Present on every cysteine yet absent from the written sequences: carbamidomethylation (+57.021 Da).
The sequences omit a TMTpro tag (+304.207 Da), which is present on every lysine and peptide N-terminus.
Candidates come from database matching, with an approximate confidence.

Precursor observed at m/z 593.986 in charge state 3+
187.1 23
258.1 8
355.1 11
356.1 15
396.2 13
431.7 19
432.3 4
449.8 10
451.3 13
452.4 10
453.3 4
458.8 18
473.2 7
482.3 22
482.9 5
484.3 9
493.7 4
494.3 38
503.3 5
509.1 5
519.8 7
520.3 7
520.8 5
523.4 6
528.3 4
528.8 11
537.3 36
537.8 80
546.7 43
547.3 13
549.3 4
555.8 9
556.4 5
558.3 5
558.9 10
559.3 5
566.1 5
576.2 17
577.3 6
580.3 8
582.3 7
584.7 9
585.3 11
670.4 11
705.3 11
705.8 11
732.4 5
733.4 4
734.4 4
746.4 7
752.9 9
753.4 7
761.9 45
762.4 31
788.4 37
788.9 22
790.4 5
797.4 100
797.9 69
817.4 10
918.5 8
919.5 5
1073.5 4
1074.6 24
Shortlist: {"SAEAGAATFADLIAPA": "90%"}
Modifications: only the fixed ones
Chemical formula: C73[13C]7H127N17[15N]2O26
Matched intensity: 38%
Bond coverage: 8 of 15
Protein: Aminopeptidase N (KY5_2765, A0A291Q8I6)
Protein positions: 53-68
Taxon: Streptomyces formicae
Peptide ends: one end was not made by the enzyme
Marked peaks: 797.4 (b(14)^2), 761.9 (b(13)^2), 546.7 (b(9)-H2O^2), 788.4 (b(14)-H2O^2), 187.1 (y(2)), 482.3 (b(8)^2), 396.2 (b(6)^2), 705.8 (b(12)^2), 670.4 (y(7)), 817.4 (y(8)), 555.8 (b(9)^2), 752.9 (b(13)-H2O^2), 484.3 (y(5)), 918.5 (y(9)), 258.1 (y(3)), 473.2 (b(8)-H2O^2), 919.5 (y(9) 13C)

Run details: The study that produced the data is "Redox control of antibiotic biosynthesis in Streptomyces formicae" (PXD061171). Sample source (organism): Streptomyces formicae. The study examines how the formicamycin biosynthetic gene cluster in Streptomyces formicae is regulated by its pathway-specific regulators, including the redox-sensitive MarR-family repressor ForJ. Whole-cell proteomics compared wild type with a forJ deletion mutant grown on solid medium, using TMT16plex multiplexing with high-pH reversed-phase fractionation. Sample conditions: material: whole-cell biomass; medium: SFM agar; time: 5 days growth. The proteins were cleaved with trypsin. Instrument = Orbitrap Eclipse; fragmentation = CID. Fragment masses are of low resolution, good to about 0.5 m/z.